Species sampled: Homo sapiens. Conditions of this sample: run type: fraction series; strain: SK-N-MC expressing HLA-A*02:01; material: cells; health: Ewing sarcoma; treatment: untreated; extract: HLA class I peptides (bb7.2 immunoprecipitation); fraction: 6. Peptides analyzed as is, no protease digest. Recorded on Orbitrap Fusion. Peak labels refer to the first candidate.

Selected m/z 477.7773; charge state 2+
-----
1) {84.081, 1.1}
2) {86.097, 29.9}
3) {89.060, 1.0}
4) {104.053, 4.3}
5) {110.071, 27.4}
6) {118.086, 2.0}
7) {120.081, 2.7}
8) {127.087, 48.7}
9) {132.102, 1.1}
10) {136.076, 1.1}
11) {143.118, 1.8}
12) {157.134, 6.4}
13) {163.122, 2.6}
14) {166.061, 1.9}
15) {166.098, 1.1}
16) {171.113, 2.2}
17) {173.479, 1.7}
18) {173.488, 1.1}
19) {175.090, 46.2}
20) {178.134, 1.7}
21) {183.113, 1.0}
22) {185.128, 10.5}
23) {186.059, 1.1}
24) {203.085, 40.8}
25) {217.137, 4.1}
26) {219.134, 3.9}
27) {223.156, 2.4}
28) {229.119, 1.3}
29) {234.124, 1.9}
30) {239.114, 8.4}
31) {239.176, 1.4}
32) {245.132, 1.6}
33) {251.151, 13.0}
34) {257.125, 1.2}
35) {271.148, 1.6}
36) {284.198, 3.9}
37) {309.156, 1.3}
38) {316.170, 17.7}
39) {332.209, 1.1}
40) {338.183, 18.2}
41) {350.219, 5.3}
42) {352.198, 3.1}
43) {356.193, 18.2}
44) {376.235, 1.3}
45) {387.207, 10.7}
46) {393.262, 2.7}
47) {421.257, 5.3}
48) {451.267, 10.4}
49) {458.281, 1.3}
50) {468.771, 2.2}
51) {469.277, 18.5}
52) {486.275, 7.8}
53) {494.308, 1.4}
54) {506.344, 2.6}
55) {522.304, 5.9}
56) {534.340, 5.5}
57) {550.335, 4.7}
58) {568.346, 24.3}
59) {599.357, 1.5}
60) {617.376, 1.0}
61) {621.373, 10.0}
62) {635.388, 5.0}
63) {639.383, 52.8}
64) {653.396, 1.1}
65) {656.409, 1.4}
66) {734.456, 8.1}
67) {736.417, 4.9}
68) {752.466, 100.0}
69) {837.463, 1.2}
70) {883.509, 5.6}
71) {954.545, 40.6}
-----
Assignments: 118.086 (y1), 219.134 (y2), 356.193 (y3), 469.277 (y4), 568.346 (y5), 639.383 (y6), 752.466 (y7), 883.509 (y8), 203.085 (b2), 316.170 (b3), 387.207 (b4), 486.275 (b5), 599.357 (b6), 736.417 (b7), 837.463 (b8), 338.183 (y3-H2O), 451.267 (y4-H2O), 550.335 (y5-H2O), 621.373 (y6-H2O), 734.456 (y7-H2O), 175.090 (a2), 458.281 (a5), 468.771 (precursor-H2O²⁺), 954.545 (precursor), 143.118 (internal-AV-CO), 157.134 (internal-LA-CO), 171.113 (internal-AV), 185.128 (internal-LA), 217.137 (internal-ML-CO), 223.156 (internal-LH-CO), 239.114 (internal-HT), 245.132 (internal-ML), 251.151 (internal-LH), 284.198 (internal-LAV), 350.219 (internal-VLH), 352.198 (internal-LHT), 421.257 (internal-AVLH), 86.097 (immonium L/I), 104.053 (immonium M), 110.071 (immonium H)
Peptide call: AMLAVLHTV
Estimated probability: 99%
Mods: none
Elemental formula: C43H75N11O11S
Monoisotopic mass: 953.5368 Da
Matched intensity: 85%
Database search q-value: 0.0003
Source protein: Autophagy-related protein 101 (ATG101, Q9BSB4)
Location: 20-28
Neutral mass: 953.540 Da
Stretches of unproven order: none